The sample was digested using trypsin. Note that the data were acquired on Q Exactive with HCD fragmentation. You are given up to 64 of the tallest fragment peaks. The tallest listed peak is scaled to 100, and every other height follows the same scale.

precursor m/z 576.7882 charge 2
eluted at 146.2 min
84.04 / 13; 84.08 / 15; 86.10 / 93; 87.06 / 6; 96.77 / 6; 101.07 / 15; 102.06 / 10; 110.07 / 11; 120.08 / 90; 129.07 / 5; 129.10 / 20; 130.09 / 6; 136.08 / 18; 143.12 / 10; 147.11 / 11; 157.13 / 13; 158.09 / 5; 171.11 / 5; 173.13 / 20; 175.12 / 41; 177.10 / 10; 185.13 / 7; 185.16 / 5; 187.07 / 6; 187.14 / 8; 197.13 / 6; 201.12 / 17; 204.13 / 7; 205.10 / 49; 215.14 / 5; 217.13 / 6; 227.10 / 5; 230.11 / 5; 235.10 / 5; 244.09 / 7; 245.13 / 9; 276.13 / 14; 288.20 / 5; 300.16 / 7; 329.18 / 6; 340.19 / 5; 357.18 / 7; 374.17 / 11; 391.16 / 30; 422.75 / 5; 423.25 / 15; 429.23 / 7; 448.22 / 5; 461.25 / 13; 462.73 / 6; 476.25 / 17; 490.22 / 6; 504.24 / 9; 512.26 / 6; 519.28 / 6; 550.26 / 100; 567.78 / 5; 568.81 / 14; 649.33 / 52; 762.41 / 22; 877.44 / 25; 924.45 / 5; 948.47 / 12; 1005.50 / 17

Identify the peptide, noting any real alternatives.
FGADIVPYDR
Match confidence: high, 99%
Next best: n/a

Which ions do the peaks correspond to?
175.12 is y1; 550.26 is y4; 649.33 is y5; 762.41 is y6; 877.44 is y7; 948.47 is y8; 1005.50 is y9; 205.10 is b2; 276.13 is b3; 391.16 is b4; 504.24 is b5; 158.09 is y1-NH3; 177.10 is a2; 476.25 is a5; 567.78 is prec-H2O^2; 101.07 is internal-GA-CO; 129.07 is internal-GA; 187.07 is internal-AD; 197.13 is internal-VP; 244.09 is internal-GAD; 300.16 is internal-ADI; 357.18 is internal-GADI; 86.10 is Imm-L/I; 120.08 is Imm-F; 136.08 is Imm-Y

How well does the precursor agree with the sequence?
The error is +0.6 ppm, given a calculated m/z of 576.7878.